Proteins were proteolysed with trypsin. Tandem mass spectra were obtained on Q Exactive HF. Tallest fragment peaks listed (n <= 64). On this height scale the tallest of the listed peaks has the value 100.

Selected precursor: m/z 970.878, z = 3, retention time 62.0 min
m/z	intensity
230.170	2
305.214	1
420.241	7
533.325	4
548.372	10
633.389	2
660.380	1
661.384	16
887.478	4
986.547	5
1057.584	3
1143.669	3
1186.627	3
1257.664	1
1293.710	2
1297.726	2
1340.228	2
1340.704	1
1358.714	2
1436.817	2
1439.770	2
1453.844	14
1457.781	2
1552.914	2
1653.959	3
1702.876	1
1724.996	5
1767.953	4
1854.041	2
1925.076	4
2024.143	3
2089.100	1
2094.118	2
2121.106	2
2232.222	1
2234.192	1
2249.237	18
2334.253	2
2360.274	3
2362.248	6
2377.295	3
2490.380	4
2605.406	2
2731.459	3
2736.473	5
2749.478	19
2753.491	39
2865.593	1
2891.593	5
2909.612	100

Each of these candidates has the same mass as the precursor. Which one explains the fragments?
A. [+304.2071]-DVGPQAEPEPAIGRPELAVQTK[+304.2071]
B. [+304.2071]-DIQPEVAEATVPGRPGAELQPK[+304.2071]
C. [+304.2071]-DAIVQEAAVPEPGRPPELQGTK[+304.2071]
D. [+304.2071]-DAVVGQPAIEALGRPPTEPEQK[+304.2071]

Answer: B

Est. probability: 0.99
Matched peaks:
y2	548.372
y8	1143.669
y11	1453.844
y12	1552.914
y13	1653.959
y14	1724.996
y15	1854.041
y16	1925.076
y17	2024.143
b1	420.241
b2	533.325
b3	661.384
b5	887.478
b6	986.547
b7	1057.584
b8	1186.627
b9	1257.664
b10	1358.714
b11	1457.781
b14	1767.953
y11-NH3	1436.817
y19-H2O	2232.222
y20-H2O	2360.274
b10-H2O	1340.704
b11-H2O	1439.770
a3	633.389
whole tag	305.214